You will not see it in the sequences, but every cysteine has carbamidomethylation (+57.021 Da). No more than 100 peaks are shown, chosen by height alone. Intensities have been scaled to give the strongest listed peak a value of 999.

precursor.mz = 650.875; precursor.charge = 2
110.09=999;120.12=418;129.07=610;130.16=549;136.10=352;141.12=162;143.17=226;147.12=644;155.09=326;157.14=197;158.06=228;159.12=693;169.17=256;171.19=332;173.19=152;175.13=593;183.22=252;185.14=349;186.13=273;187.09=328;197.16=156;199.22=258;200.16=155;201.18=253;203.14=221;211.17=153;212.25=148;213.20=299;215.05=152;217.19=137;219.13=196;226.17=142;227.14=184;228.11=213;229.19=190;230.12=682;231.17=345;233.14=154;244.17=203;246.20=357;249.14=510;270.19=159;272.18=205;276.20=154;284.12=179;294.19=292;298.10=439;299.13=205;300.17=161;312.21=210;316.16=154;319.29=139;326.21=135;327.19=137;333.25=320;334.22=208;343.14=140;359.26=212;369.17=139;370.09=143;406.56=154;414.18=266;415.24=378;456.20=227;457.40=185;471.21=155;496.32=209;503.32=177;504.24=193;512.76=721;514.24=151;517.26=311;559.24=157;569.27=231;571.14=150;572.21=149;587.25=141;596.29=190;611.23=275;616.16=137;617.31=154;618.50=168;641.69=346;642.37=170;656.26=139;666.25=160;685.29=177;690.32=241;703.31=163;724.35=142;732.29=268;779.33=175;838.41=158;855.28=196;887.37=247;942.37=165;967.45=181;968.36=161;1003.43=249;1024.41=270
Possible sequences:
1. YLHGFNPIIVK - firm
Chemical formula: C64H97N15O14 | Intensity explained: 24% | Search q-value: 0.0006 | From protein: Uncharacterized protein (SPN3US_0085, G5DEH8) | Residues: 125-135 | Taxon: Salmonella phage | Precursor neutral mass: 1299.735 Da | Order taken from the database: Y1-L2, F5-N6, P7-I8
Peak annotations: {"110.09": "immonium H", "120.12": "immonium F", "129.07": "y1-H2O", "147.12": "y1", "246.20": "y2", "249.14": "a2", "359.26": "y3", "414.18": "b3", "471.21": "b4", "512.76": "y9++", "641.69": "parent-H2O++", "732.29": "b6", "887.37": "y8", "942.37": "b8", "1024.41": "y9"}

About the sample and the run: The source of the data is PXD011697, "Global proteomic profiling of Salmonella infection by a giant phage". Material from Salmonella phage SPN3US was analysed. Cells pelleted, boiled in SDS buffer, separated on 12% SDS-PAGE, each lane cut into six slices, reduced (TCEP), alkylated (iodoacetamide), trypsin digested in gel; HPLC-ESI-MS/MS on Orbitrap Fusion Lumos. Sample details: material: cells; medium: M9CA medium with glucose. Digest: trypsin. The experiment used Orbitrap Fusion Lumos as its mass spectrometer. MS2 resolution: low (0.5 m/z tolerance).